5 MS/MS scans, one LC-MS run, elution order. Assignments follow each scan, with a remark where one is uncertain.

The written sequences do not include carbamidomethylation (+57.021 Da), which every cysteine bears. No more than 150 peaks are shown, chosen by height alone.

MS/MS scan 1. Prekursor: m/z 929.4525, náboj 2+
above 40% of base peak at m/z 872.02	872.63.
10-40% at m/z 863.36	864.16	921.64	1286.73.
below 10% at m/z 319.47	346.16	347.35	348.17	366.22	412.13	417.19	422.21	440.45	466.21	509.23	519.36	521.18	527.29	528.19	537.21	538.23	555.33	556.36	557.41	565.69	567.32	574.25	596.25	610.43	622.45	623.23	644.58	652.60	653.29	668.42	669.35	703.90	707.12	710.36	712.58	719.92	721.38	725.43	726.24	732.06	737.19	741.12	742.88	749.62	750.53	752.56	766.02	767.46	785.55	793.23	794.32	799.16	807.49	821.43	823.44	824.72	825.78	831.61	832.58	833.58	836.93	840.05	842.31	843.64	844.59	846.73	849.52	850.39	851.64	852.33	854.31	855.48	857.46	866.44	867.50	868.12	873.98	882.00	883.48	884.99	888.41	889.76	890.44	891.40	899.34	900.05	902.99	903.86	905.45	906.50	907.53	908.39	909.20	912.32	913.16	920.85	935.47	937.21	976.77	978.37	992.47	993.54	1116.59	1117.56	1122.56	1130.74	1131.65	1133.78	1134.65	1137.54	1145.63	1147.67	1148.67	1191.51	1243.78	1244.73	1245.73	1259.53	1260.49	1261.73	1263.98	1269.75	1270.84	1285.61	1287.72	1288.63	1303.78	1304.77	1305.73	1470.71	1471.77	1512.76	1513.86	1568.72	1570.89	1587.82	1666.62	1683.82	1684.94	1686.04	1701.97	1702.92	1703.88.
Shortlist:
#1 DGTSGHP[+15.9949]GPIGPP[+15.9949]GPRGNR | 0.70
Peak assignments:
* 872.02 = y18++
* 863.36 = y18-H2O++ or y18-NH3++
* 1286.73 = y13-NH3
* 555.33 = b6
* 1287.72 = y13-NH3 13C
* 652.60 = y13++
* 849.52 = y8-NH3
* 906.50 = y9-NH3
* 537.21 = b6-H2O
* 794.32 = a9
* 843.64 = y17++
* 556.36 = b6 13C
* 749.62 = y15++
* 992.47 = b11
* 866.44 = y8
* 867.50 = y8 13C
* 993.54 = b11 13C
* 538.23 = b6-H2O 13C

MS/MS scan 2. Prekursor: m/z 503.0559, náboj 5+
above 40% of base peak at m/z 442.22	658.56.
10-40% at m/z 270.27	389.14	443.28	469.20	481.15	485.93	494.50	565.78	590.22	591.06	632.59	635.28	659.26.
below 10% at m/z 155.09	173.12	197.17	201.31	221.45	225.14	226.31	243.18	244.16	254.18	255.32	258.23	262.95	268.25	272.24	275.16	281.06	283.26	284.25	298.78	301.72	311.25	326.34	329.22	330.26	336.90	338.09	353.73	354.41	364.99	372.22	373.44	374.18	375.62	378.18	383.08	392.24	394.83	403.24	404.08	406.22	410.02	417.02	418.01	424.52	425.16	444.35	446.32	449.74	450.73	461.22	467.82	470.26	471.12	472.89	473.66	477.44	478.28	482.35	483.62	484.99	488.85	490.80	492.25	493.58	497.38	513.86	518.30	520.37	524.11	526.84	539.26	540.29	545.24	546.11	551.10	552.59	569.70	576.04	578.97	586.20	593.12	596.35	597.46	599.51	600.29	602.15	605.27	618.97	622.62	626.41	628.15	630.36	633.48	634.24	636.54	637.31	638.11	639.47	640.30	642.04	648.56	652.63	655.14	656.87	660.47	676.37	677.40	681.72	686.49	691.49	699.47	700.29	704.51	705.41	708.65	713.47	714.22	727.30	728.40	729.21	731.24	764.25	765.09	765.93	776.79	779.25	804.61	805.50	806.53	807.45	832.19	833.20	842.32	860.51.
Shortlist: not identified

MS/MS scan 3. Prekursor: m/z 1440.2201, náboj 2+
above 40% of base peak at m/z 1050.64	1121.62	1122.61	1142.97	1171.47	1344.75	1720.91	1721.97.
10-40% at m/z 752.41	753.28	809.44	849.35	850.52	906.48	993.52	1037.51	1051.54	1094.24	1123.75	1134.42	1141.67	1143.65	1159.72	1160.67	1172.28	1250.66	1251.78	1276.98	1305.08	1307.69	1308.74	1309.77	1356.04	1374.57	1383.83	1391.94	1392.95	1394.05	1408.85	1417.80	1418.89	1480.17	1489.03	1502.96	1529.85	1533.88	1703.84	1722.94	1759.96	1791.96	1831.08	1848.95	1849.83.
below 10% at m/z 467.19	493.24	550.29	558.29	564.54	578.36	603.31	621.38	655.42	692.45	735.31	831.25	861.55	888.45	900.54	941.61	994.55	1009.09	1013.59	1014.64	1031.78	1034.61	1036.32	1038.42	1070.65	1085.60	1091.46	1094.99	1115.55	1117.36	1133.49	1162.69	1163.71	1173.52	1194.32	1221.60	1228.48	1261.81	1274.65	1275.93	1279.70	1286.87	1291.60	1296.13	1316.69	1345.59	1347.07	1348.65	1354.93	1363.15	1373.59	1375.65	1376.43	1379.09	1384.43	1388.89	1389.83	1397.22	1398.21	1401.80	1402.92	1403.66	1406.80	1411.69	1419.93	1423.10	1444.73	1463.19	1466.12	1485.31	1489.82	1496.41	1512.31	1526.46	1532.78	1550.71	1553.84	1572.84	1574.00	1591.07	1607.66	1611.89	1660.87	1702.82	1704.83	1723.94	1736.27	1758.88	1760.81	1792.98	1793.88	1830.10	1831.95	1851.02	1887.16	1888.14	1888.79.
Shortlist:
#1 GLTGPIGPP[+15.9949]GPAGAP[+15.9949]GDKGEAGPSGPPGPTGAR | 0.70
Peak assignments:
* 1720.91 = y19
* 1721.97 = y19 13C
* 1142.97 = y26++
* 1171.47 = y27++
* 1121.62 = y13
* 1050.64 = y12
* 993.52 = y11
* 1307.69 = y15
* 1308.74 = y15 13C
* 752.41 = y8
* 809.44 = y9
* 1159.72 = b14
* 1051.54 = y12 13C
* 1141.67 = b14-H2O
* 1848.95 = y21
* 1849.83 = y21 13C
* 1791.96 = y20
* 1250.66 = y14
* 1417.80 = y16-H2O
* 753.28 = y8 13C
* 1094.24 = y25++
* 1037.51 = y24++
* 1160.67 = b14 13C
* 1251.78 = y14 13C
* 1703.84 = y19-NH3
* 1758.88 = b20
* 1572.84 = b18
* 558.29 = y6
* 994.55 = y11 13C
* 1792.98 = y20 13C
* 1444.73 = b17
* 1574.00 = b18 13C
* 1550.71 = y17
* 1702.82 = y19-H2O
* 655.42 = y7
* 1704.83 = y19-NH3 13C
* 1070.65 = b13-H2O
* 1611.89 = b19-H2O
* 1009.09 = y23++
* 1532.78 = y17-H2O
* 1013.59 = b12-H2O
* 578.36 = b7-H2O

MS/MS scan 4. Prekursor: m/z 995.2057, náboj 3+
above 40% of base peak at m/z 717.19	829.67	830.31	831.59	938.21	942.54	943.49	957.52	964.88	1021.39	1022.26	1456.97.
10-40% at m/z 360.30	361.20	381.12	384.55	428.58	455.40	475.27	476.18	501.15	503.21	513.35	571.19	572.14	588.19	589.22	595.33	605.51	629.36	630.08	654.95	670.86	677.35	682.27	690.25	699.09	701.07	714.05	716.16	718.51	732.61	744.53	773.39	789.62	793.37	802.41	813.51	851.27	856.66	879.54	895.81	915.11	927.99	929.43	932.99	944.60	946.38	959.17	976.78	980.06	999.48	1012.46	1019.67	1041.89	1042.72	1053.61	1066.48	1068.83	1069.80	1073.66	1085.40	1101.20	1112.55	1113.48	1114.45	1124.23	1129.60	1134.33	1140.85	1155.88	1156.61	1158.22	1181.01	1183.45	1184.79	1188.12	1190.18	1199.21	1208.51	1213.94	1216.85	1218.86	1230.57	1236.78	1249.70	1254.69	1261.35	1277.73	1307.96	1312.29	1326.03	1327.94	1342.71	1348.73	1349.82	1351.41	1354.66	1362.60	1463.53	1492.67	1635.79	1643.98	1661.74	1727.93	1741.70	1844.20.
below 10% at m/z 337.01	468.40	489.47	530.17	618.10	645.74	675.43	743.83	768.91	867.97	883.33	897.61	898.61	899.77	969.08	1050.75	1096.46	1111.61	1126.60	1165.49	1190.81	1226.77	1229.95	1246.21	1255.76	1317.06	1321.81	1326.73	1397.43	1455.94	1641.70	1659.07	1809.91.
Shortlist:
#1 TIEDLKGQ[+0.9840]ILTLTTDNANVLLQIDNAR | 0.60
#2 TIEDLKGQILTLTTDNANVLLQIDN[+0.9840]AR | 0.25
#3 TIEDLKGQILTLTTDNANVLLQ[+0.9840]IDNAR | 0.05
Same sequence; the site is what is uncertain.
Protein's organism: Mus musculus
Peak assignments under the best match:
* 942.54 = y8
* 1021.39 = b19++
* 829.67 = y15++ or y7
* 943.49 = y8 13C
* 360.30 = y3
* 670.86 = y12++
* 475.27 = y4
* 1155.88 = y10
* 915.11 = b17++
* 588.19 = y5
* 879.54 = b16++
* 1112.55 = b10
* 999.48 = b9
* 1643.98 = b15
* 1226.77 = y11
* 1326.73 = b12

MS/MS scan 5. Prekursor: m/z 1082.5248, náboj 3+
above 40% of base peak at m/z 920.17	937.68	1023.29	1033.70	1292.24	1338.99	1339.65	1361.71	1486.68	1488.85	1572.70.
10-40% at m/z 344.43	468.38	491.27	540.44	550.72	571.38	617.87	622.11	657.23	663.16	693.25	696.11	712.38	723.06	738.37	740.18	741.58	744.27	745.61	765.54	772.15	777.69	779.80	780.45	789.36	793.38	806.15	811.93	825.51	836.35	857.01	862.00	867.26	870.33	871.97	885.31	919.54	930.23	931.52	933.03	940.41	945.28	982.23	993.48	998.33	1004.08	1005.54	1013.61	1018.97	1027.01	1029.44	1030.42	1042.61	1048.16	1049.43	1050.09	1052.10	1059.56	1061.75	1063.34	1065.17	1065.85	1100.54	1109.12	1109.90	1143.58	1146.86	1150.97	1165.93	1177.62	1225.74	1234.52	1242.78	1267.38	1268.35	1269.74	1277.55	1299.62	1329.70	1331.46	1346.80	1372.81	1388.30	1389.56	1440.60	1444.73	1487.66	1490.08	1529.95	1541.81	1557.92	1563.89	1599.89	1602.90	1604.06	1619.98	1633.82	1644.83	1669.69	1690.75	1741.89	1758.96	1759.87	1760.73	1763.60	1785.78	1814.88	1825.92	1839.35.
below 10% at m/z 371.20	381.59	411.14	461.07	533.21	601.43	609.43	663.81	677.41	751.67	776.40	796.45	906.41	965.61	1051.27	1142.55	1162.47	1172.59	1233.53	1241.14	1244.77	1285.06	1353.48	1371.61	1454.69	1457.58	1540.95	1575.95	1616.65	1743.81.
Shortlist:
#1 DLQNVSTGDVNVEMNAAPGVDLTQLLNNM[+15.9949]R isolated at M+1 | 0.80
Peak assignments:
* 937.68 = y17++
* 1486.68 = y13
* 1487.66 = y13 13C
* 1143.58 = b11
* 1557.92 = y14
* 1444.73 = y27++
* 1005.54 = y8
* 1029.44 = b10
* 657.23 = b6
* 1389.56 = y12
* 1030.42 = b10 13C
* 663.16 = y5
* 871.97 = y16++
* 1616.65 = b15
* 776.40 = y6
* 1233.53 = y10
* 1353.48 = b13-H2O
* 1371.61 = b13
* 533.21 = y4-NH3
* 1540.95 = y14-NH3

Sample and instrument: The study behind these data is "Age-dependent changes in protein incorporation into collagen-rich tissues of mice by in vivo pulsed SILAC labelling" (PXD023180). The sample under study is from Mus musculus. Sample conditions: treatment: pulsed SILAC heavy lysine diet. Cleaved with trypsin. Spectra were acquired by CID fragmentation. Fragment masses are of low resolution, good to about 0.5 m/z.